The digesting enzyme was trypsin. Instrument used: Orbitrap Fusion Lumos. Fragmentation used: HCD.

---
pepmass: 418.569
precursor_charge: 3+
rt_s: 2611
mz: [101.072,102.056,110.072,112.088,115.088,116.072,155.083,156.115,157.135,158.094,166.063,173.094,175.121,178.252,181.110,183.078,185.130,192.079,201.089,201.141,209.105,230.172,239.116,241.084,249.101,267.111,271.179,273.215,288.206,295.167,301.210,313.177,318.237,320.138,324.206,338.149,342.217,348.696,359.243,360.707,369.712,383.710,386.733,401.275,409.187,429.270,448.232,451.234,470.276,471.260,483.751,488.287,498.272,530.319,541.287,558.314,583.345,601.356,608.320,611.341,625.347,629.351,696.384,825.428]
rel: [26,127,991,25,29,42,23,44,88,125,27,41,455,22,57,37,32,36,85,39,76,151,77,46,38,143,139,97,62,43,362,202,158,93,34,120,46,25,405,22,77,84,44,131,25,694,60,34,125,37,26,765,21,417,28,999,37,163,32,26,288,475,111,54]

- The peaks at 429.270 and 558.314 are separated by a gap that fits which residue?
  A difference of 129.044 is observed; it matches glutamate (E), residue mass 129.043.

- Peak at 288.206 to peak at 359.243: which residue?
  The separation is 71.037, consistent with alanine (A) at residue mass 71.037.

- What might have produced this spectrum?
  1) [+229.1629]-AQEAHEAIR: confident

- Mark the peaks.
  175.121: y1, 288.206: y2, 359.243: y3, 488.287: y4, 625.347: y5, 313.177: y5^2, 696.384: y6, 348.696: y6^2, 825.428: y7, 301.210: b1, 429.270: b2, 558.314: b3, 629.351: b4, 383.710: b5^2, 448.232: b6^2, 483.751: b7^2, 158.094: y1-17, 271.179: y2-17, 342.217: y3-17, 470.276: y4-18, 471.260: y4-17, 608.320: y5-17, 541.287: b3-17, 611.341: b4-18, 273.215: a1, 401.275: a2, 530.319: a3, 601.356: a4, 157.135: internal-AI-28, 173.094: internal-EA-28, 181.110: internal-AH-28, 183.078: internal-EA-18, 185.130: internal-AI, 201.089: internal-EA, 209.105: internal-AH, 239.116: internal-HE-28, 249.101: internal-HE-18, 267.111: internal-HE, 320.138: internal-EAH-18, 338.149: internal-EAH, 409.187: internal-AHEA, 451.234: internal-HEAI, 101.072: Imm-Q, 102.056: Imm-E, 110.072: Imm-H, 112.088: Imm-R-17, 230.172: cleaved tag

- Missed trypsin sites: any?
  None present.